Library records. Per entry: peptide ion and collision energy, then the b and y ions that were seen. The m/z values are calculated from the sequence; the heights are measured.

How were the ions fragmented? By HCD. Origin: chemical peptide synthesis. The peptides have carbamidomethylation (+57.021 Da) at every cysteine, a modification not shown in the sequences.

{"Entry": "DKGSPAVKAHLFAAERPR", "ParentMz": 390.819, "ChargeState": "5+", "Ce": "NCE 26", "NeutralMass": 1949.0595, "peakList": {"175.119": [4, "y1"], "214.640": [4, "y3^2+"], "243.121": [5, "b5^2+"], "244.129": [5, "b2"], "272.172": [4, "y2"], "282.824": [2, "y7^3+"], "301.151": [7, "b3"], "314.680": [5, "y5^2+"], "320.519": [9, "y8^3+"], "331.182": [5, "b10^3+"], "350.198": [52, "y6^2+"], "366.205": [13, "y9^3+"], "368.877": [2, "b11^3+"], "388.183": [33, "b4"], "389.884": [15, "y10^3+"], "423.733": [100, "y7^2+"], "427.740": [6, "b9^2+"], "428.273": [1, "y3"], "432.583": [52, "y11^3+"], "465.605": [56, "y12^3+"], "480.275": [30, "y8^2+"], "485.235": [4, "b5"], "489.284": [40, "y13^3+"], "496.270": [31, "b10^2+"], "521.635": [47, "y14^3+"], "548.804": [24, "y9^2+"], "550.646": [1, "y15^3+"], "552.812": [4, "b11^2+"], "556.273": [11, "b6"], "584.323": [46, "y10^2+"], "628.353": [1, "y5"], "648.370": [15, "y11^2+"], "655.341": [2, "b7"], "697.904": [3, "y12^2+"], "699.390": [2, "y6"], "733.423": [2, "y13^2+"]}}

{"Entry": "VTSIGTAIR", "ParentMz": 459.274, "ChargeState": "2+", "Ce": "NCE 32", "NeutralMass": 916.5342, "peakList": {"175.119": [11, "y1"], "201.123": [22, "b2"], "288.203": [2, "y2"], "359.240": [4, "y3"], "460.288": [9, "y4"], "517.309": [82, "y5"], "630.393": [25, "y6"], "717.425": [100, "y7"], "818.473": [33, "y8"]}}

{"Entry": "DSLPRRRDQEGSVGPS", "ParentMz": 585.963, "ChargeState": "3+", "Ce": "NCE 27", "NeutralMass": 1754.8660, "peakList": {"203.103": [55, "y2"], "260.124": [30, "y3"], "359.193": [3, "y4"], "441.257": [3, "b7^2+"], "498.770": [13, "b8^2+"], "503.246": [2, "y6"], "562.800": [2, "b9^2+"], "627.321": [9, "b10^2+"], "655.832": [2, "b11^2+"], "699.348": [3, "b12^2+"], "720.869": [2, "y13^2+"], "748.882": [36, "b13^2+"], "760.347": [5, "y8"], "777.393": [100, "b14^2+"]}}

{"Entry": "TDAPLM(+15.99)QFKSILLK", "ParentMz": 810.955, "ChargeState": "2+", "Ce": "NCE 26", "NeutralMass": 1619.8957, "peakList": {"147.113": [12, "y1"], "217.082": [8, "b2"], "260.197": [15, "y2"], "288.119": [6, "b3"], "373.281": [9, "y3"], "385.172": [2, "b4"], "498.256": [2, "b5"], "562.331": [1, "y9^2+"], "573.397": [6, "y5"], "624.818": [1, "b11^2+"], "645.291": [4, "b6"], "667.399": [100, "y11^2+"], "681.360": [5, "b12^2+"], "701.492": [4, "y6"], "702.918": [87, "y12^2+"], "737.902": [4, "b13^2+"], "760.431": [2, "y13^2+"], "773.350": [1, "b7"], "848.560": [5, "y7"], "920.418": [4, "b8"], "976.619": [6, "y8"], "1123.654": [5, "y9"], "1135.545": [2, "b10"], "1236.738": [1, "y10"], "1248.629": [4, "b11"], "1333.791": [7, "y11"], "1361.713": [6, "b12"], "1474.797": [2, "b13"]}}

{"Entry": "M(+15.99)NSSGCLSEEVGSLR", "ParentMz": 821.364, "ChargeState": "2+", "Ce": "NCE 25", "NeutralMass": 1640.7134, "peakList": {"175.119": [11, "y1"], "262.086": [63, "b2"], "288.203": [10, "y2"], "349.118": [31, "b3"], "375.235": [11, "y3"], "432.257": [65, "y4"], "436.150": [11, "b4"], "493.171": [5, "b5"], "531.325": [28, "y5"], "575.282": [2, "y10^2+"], "653.202": [6, "b6"], "660.367": [31, "y6"], "690.825": [8, "y13^2+"], "747.846": [3, "y14^2+"], "766.286": [12, "b7"], "853.318": [3, "b8"], "876.442": [100, "y8"], "982.360": [5, "b9"], "989.526": [45, "y9"], "1111.403": [10, "b10"], "1149.557": [26, "y10"], "1206.578": [68, "y11"], "1210.471": [12, "b11"], "1293.610": [71, "y12"], "1380.642": [51, "y13"]}}

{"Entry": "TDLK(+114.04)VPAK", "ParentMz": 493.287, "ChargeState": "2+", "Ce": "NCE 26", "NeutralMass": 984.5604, "peakList": {"147.113": [19, "y1"], "217.082": [66, "b2"], "218.150": [7, "y2"], "315.203": [100, "y3"], "330.166": [11, "b3"], "385.250": [52, "y6^2+"], "414.271": [53, "y4"], "442.764": [11, "y7^2+"], "572.304": [18, "b4"], "656.409": [83, "y5"], "671.372": [28, "b5"], "769.493": [82, "y6"], "839.462": [8, "b7"], "884.520": [23, "y7"]}}